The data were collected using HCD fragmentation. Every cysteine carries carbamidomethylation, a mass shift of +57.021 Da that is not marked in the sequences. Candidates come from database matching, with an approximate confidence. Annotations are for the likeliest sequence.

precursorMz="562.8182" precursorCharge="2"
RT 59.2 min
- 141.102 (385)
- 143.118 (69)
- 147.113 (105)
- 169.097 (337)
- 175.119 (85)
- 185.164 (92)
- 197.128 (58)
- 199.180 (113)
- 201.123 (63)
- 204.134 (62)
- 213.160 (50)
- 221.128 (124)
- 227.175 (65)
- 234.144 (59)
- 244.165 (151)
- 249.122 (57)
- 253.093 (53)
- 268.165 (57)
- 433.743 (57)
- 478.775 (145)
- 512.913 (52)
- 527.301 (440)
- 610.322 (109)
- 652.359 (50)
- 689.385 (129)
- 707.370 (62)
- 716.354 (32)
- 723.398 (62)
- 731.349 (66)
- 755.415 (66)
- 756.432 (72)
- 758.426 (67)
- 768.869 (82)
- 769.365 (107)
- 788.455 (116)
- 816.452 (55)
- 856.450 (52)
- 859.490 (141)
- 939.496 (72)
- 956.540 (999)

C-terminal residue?
The residue is lysine (K).

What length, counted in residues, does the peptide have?
A total of 11 residues.

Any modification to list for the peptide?
No, there is none to report.

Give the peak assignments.
147.113 (y1), 234.144 (y2), 689.385 (y6), 788.455 (y7), 859.490 (y8), 956.540 (y9), 478.775 (y9^2), 527.301 (y10^2), 169.097 (b2), 141.102 (a2), 185.164 (internal VL-CO), 201.123 (internal IS), 213.160 (internal VL), 268.165 (internal PAV), 610.322 (internal PAVLND)

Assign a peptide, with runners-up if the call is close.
{"APPAVLNDISK": "high, 99%"}

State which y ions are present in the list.
y1, y2, y6, y7, y8, y9 and y10.

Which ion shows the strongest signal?
The annotation at m/z 956.540 is y9, which stands for the last 9 residues (PAVLNDISK), charge 1+.